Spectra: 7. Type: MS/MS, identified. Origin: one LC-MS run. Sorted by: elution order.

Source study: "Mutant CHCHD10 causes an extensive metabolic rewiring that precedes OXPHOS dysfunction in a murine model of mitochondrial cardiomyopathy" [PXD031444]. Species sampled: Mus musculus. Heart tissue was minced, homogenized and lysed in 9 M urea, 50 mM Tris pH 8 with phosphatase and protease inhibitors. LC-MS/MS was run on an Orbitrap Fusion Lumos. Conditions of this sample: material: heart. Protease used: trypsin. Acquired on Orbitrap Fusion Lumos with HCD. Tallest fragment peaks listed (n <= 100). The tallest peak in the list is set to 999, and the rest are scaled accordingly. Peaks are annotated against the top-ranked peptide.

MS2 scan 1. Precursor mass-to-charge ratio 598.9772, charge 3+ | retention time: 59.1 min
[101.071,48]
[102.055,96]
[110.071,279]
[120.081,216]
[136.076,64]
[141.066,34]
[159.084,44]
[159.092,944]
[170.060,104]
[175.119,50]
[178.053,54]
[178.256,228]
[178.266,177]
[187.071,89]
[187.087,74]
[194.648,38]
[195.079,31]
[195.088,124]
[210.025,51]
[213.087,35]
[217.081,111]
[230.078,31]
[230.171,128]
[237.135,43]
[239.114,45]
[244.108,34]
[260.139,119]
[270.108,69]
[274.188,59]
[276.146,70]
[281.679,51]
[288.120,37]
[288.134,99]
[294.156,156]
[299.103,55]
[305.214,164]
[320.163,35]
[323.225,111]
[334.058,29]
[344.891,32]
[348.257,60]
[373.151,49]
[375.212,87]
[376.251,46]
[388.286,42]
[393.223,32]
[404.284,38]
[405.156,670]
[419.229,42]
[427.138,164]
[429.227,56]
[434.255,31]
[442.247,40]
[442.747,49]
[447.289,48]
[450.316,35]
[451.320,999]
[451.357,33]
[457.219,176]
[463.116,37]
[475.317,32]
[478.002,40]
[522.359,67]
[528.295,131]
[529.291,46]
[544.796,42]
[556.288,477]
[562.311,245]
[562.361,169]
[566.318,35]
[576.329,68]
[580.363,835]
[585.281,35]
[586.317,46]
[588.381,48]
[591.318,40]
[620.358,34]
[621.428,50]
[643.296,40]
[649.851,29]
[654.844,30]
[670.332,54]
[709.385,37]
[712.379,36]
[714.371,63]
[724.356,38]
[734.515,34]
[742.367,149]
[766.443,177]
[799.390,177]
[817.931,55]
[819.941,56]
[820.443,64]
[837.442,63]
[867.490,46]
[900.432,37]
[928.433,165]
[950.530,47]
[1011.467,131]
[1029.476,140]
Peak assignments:
mz,ion
451.320,y1 +K[TMTpro]
580.363,y2 +E
766.443,y3 +W
867.490,y4 +T
195.088,b2 +HG
294.156,b3 +V
457.219,b4 +Y
556.288,b5 +V
742.367,b6 +W
799.390,b7 +G
928.433,b8 +E
1029.476,b9 +T
281.679,y2-H2O^2
375.212,y3-NH3^2
276.146,b3-H2O
724.356,b6-H2O
1011.467,b9-H2O
429.227,a4
528.295,a5
714.371,a6
900.432,a8
187.071,internal GE
244.108,internal WG
260.139,internal TW-CO
270.108,internal GET-H2O
288.120,internal GET
288.134,internal TW
320.163,internal GVY
373.151,internal WGE
419.229,internal GVYV
102.055,immonium E
110.071,immonium H
136.076,immonium Y
159.092,immonium W
305.214,intact tag
Proposed sequence: HGVYVWGETWEK[TMTpro] (confidence 0.99)
Elemental formula: C79[13C]7H120N18[15N]2O22 | Explained intensity: 58%

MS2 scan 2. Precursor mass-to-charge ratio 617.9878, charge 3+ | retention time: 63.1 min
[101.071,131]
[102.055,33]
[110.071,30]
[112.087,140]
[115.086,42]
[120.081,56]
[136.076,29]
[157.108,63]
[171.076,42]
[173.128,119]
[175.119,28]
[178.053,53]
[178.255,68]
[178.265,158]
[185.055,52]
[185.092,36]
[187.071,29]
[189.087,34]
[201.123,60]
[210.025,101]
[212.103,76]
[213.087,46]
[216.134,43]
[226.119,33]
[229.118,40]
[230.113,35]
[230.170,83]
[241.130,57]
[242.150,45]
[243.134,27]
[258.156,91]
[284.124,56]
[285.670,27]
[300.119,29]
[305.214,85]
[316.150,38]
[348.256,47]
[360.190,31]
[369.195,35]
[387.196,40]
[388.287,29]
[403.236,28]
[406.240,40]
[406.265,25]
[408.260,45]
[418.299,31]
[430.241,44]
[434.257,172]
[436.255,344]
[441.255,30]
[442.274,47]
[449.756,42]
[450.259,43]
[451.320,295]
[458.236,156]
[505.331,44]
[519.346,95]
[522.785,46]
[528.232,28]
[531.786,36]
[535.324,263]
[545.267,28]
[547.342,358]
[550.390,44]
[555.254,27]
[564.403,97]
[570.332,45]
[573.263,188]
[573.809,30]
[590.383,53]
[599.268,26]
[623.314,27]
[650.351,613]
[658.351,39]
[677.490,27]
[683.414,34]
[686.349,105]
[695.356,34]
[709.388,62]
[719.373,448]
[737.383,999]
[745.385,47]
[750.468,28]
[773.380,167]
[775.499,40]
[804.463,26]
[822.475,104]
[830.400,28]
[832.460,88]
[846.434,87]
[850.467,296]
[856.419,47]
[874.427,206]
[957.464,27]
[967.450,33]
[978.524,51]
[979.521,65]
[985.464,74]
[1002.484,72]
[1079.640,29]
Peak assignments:
mz,ion
175.119,y1 +R
258.156,y2 +T[Dehydrated]
387.196,y3 +E
458.236,y4 +A
573.263,y5 +D
686.349,y6 +L
773.380,y7 +S
874.427,y8 +T
1002.484,y9 +Q
436.255,b1 +[TMTpro]-M
535.324,b2 +V
650.351,b3 +D
737.383,b4 +S
850.467,b5 +L
978.524,b6 +Q
157.108,y1-H2O
241.130,y2-NH3
555.254,y5-H2O
856.419,y8-H2O
985.464,y9-NH3
719.373,b4-H2O
832.460,b5-H2O
408.260,a1
709.388,a4
822.475,a5
171.076,internal TS-H2O
173.128,internal SL-CO
185.092,internal ET[Dehydrated]-CO
187.071,internal DA
189.087,internal TS
201.123,internal SL
212.103,internal QT-H2O
213.087,internal ET[Dehydrated]
229.118,internal LD
230.113,internal QT
242.150,internal LQ
284.124,internal AET[Dehydrated]
316.150,internal DSL
101.071,immonium Q
102.055,immonium E
112.087,immonium R-NH3
305.214,intact tag
Proposed sequence: [TMTpro]-MVDSLQTSLDAET[Dehydrated]R (confidence 0.85)
Elemental formula: C71[13C]7H131N19[15N]2O28S | Explained intensity: 63%

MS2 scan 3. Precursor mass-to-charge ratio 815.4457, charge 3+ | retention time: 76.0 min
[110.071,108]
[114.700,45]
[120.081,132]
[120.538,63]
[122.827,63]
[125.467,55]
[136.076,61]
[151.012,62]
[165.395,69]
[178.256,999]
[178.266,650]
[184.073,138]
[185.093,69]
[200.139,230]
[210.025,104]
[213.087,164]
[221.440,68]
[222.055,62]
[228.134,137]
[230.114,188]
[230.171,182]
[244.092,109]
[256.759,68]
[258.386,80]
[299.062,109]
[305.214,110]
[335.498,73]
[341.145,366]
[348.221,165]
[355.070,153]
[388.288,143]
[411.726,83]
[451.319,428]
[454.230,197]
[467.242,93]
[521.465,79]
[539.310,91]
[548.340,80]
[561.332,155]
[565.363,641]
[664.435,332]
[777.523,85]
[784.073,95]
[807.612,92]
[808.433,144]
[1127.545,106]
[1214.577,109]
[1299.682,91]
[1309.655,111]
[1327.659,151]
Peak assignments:
mz,ion
451.319,y1 +K[TMTpro]
565.363,y2 +N
664.435,y3 +V
777.523,y4 +L
228.134,b2 +NL
808.433,b8
1127.545,b11 +GFD
1214.577,b12 +S
1327.659,b13 +L
548.340,y2-NH3
1309.655,b13-H2O
200.139,a2
341.145,internal PDQ
454.230,internal LPDQ
110.071,immonium H
120.081,immonium F
305.214,intact tag
Proposed sequence: NLSLSGHVGFDSLPDQLVNK[TMTpro] (confidence 0.90)
Elemental formula: C102[13C]7H175N27[15N]2O34 | Explained intensity: 42%

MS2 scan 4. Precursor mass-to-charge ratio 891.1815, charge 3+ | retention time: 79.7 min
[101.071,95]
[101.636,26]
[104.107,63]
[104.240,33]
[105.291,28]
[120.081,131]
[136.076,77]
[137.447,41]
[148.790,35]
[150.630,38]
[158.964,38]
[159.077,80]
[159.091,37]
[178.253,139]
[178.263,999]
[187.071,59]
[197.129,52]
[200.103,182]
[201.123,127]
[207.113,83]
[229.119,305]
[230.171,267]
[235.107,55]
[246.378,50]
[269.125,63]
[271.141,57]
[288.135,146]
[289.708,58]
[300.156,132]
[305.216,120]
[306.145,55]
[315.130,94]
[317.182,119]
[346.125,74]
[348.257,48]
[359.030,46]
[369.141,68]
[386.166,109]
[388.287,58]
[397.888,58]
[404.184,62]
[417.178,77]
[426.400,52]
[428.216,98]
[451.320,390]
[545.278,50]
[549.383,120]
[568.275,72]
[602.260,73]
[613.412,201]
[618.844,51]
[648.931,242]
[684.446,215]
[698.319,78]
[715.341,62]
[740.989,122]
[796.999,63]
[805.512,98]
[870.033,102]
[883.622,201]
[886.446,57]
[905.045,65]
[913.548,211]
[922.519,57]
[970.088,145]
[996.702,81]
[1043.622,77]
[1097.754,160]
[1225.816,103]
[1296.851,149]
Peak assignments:
mz,ion
451.320,y1 +K[TMTpro]
883.622,y2 +K[TMTpro]
996.702,y3 +I
1097.754,y4 +T
549.383,y4^2
1225.816,y5 +Q
613.412,y5^2
1296.851,y6 +A
648.931,y6^2
684.446,y7^2 +A
740.989,y8^2 +L
805.512,y9^2 +E
870.033,y10^2 +E
913.548,y11^2 +S
970.088,y12^2 +L
1043.622,y13^2 +F
229.119,b2 +LD
300.156,b3 +A
428.216,b4 +Q
796.999,y9-NH3^2
568.275,b6-H2O
715.341,b7-H2O
201.123,a2
159.077,internal AS
187.071,internal DA
200.103,internal AQ
207.113,internal SF-CO
235.107,internal SF
271.141,internal AQA
288.135,internal ASF-H2O
306.145,internal ASF
315.130,internal DAQ
346.125,internal SEE
386.166,internal DAQA
101.071,immonium Q
120.081,immonium F
305.216,intact tag
Proposed sequence: LDAQASFLSEELAAQTIK[TMTpro]K[TMTpro] (confidence 0.99)
Elemental formula: C107[13C]14H201N25[15N]4O37 | Explained intensity: 61%

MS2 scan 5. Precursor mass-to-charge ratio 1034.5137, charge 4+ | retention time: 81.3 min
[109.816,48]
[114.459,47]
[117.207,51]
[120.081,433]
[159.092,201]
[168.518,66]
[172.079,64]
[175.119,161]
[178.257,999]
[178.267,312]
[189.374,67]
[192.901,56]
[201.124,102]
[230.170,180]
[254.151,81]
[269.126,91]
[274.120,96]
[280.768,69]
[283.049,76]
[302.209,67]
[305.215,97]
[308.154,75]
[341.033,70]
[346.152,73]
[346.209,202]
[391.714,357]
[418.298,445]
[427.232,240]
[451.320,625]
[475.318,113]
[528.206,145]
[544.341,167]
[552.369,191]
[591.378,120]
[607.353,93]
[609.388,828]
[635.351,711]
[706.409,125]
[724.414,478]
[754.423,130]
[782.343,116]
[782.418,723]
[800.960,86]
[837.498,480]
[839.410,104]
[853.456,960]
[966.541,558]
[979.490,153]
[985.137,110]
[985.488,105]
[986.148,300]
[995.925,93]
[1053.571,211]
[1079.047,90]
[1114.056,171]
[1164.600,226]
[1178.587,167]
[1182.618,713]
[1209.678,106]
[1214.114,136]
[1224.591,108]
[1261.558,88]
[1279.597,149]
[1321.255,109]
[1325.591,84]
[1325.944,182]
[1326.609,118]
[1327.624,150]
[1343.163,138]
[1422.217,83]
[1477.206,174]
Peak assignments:
mz,ion
451.320,y1 +K[TMTpro]
552.369,y2 +T
609.388,y3 +G
724.414,y4 +N[Deamidated]
837.498,y5 +L
1209.678,y8 +SWV
1114.056,y18^2
1477.206,y27^2
985.137,y27^3
418.298,b1 +[TMTpro]-I
475.318,b2 +G
635.351,b3 +C[Carbamidomethyl]
782.418,b4 +F
853.456,b5 +A
966.541,b6 +L
1053.571,b7 +S
1182.618,b8 +E
591.378,y3-H2O
706.409,y4-H2O
1164.600,b8-H2O
607.353,a3
754.423,a4
201.124,internal LS
269.126,internal PGN
274.120,internal SW
528.206,internal PGNGSD
120.081,immonium F
159.092,immonium W
305.215,intact tag
Proposed sequence: [TMTpro]-IGC[Carbamidomethyl]FALSEPGNGSDAGAASTTAREEGDSWVLN[Deamidated]GTK[TMTpro] (confidence 0.90)
Elemental formula: C163[13C]14H278N44[15N]4O63S | Explained intensity: 61%

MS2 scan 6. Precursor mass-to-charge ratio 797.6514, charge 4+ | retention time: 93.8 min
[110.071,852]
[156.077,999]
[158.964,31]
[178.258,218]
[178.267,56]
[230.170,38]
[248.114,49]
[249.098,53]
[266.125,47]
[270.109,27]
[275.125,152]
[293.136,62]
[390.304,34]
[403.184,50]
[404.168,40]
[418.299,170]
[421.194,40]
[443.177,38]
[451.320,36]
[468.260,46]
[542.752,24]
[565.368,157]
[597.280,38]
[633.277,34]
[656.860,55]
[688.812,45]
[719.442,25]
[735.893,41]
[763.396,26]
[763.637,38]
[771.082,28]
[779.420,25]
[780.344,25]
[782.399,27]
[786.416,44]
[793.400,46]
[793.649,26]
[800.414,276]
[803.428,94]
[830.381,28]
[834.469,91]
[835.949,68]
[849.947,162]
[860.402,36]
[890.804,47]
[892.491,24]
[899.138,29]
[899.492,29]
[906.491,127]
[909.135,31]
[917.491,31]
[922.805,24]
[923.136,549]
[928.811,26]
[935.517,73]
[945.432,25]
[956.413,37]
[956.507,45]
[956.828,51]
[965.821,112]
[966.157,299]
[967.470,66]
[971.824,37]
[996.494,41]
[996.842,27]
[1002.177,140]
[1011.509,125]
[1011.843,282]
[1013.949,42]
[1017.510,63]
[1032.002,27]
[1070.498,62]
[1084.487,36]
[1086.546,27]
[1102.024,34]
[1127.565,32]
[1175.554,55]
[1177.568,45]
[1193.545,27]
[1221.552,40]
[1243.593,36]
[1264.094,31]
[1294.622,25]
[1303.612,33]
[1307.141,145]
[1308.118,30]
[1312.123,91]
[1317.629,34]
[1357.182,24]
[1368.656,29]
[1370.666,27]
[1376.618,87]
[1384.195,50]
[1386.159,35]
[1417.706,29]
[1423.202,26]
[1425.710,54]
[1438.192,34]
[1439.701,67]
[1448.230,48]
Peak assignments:
mz,ion
156.077,y1 +H
293.136,y2 +H
421.194,y3 +Q
633.277,y5 +PD
780.344,y6 +F
1376.618,y11
688.812,y11^2
1013.949,y17^2
1070.498,y18^2 +L
1177.568,y20^2 +TI
1312.123,y23^2 +PGD
418.299,b1 +[TMTpro]-I
565.368,b2 +F
719.442,b4 +PG
834.469,b5 +D
935.517,b6 +T
1384.195,b22^2
1448.230,b23^2 +Q
1011.509,b24^3 +H
275.125,y2-H2O
403.184,y3-H2O
404.168,y3-NH3
1303.612,y23-NH3^2
390.304,a1
793.400,p-NH3^4
266.125,internal QH
270.109,internal PGD
597.280,internal PPMRD
110.071,immonium H
793.649,p-NH3^4+i
1011.843,b24^3+i
Proposed sequence: [TMTpro]-IFPGDTILETGEVIPPMRDFPDQHH with a sodium ion in place of a proton (+21.982 Da); the site is not settled (confidence 0.90)

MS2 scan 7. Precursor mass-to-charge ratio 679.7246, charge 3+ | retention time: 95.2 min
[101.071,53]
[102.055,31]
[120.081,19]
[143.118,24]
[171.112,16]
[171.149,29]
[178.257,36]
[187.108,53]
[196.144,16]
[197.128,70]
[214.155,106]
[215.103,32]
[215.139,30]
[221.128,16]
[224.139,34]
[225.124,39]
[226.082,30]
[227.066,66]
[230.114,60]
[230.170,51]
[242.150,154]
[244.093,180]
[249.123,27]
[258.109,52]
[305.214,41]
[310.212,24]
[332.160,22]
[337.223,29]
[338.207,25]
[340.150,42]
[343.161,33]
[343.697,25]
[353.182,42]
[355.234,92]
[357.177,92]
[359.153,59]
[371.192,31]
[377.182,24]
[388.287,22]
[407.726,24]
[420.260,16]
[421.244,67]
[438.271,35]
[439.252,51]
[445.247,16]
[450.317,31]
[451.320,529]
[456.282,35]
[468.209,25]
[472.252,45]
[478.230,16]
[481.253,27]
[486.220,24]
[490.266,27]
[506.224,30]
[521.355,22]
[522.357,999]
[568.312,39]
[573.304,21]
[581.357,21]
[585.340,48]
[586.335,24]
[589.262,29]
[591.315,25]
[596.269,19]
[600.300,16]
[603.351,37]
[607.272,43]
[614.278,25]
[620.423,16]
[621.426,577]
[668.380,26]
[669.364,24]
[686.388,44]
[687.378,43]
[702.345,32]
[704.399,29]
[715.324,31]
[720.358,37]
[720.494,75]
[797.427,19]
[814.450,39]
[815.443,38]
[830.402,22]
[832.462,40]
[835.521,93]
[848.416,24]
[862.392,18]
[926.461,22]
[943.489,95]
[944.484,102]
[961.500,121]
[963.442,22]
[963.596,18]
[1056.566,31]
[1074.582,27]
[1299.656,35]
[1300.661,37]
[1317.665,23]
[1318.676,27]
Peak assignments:
mz,ion
451.320,y1 +K[TMTpro]
522.357,y2 +A
621.426,y3 +V
720.494,y4 +V
835.521,y5 +D
242.150,b2 +QL
355.234,b3 +I
456.282,b4 +T
603.351,b5 +F
704.399,b6 +T
832.462,b7 +Q
961.500,b8 +E
1074.582,b9 +L
1317.665,b11 +QD
224.139,b2-H2O
225.124,b2-NH3
337.223,b3-H2O
338.207,b3-NH3
438.271,b4-H2O
439.252,b4-NH3
585.340,b5-H2O
686.388,b6-H2O
687.378,b6-NH3
814.450,b7-H2O
943.489,b8-H2O
1056.566,b9-H2O
1299.656,b11-H2O
101.071,a1
214.155,a2
143.118,internal VA-CO
171.112,internal VA
187.108,internal DV-CO
197.128,internal IT-H2O
215.103,internal DV
215.139,internal IT
221.128,internal TF-CO
230.114,internal TQ
244.093,internal QD
249.123,internal TF
258.109,internal QE
343.161,internal QDV
353.182,internal QEL-H2O
357.177,internal LQD
371.192,internal QEL
377.182,internal FTQ
478.230,internal TFTQ
486.220,internal ELQD
506.224,internal FTQE
102.055,immonium E
120.081,immonium F
305.214,intact tag
944.484,b8-H2O+i
1300.661,b11-H2O+i
1318.676,b11+i
Proposed sequence: QLITFTQELQDVVAK[TMTpro] (confidence 0.99)
Elemental formula: C86[13C]7H154N20[15N]2O28 | Explained intensity: 78%